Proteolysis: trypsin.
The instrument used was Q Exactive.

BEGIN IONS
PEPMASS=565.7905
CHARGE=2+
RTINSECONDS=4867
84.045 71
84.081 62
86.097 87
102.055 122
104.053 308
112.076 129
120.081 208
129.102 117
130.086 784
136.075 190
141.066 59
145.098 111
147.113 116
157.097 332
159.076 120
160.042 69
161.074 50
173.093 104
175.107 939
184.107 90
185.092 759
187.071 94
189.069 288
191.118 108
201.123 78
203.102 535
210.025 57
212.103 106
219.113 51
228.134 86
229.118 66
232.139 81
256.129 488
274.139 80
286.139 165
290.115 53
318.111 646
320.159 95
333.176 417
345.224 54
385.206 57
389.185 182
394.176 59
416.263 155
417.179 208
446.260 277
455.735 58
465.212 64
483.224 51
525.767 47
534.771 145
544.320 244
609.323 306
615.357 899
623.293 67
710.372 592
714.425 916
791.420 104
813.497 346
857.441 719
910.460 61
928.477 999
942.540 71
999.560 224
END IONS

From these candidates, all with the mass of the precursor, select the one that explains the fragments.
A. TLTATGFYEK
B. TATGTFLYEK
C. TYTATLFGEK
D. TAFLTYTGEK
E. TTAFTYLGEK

E, that is, TTAFTYLGEK.

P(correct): 0.99
Peak identities: 84.045: immonium E-H2O | 84.081: immonium K-NH3 | 86.097: immonium L/I | 102.055: immonium E | 120.081: immonium F | 129.102: y1-H2O | 130.086: y1-NH3 | 136.075: immonium Y | 145.098: internal-TA-CO | 147.113: y1 | 159.076: internal-GE-CO | 173.093: internal-TA | 175.107: a2 | 185.092: b2-H2O | 187.071: internal-GE | 191.118: internal-AF-CO | 203.102: b2 | 219.113: internal-AF | 256.129: b3-H2O | 274.139: b3 | 320.159: internal-TAF | 333.176: y3 | 446.260: y4 | 455.735: y8-H2O++ | 483.224: internal-AFTY | 609.323: y5 | 710.372: y6 | 857.441: y7 | 910.460: y8-H2O | 928.477: y8
Apparently also in the isolation window: MGEVVAQALGR/2 at m/z 565.80, with 189.069: b2 | 232.139: y2 | 318.111: b3 | 345.224: y3 | 416.263: y4 | 417.179: b4 | 544.320: y5 | 615.357: y6 | 714.425: y7 | 813.497: y8 | 942.540: y9 | 999.560: y10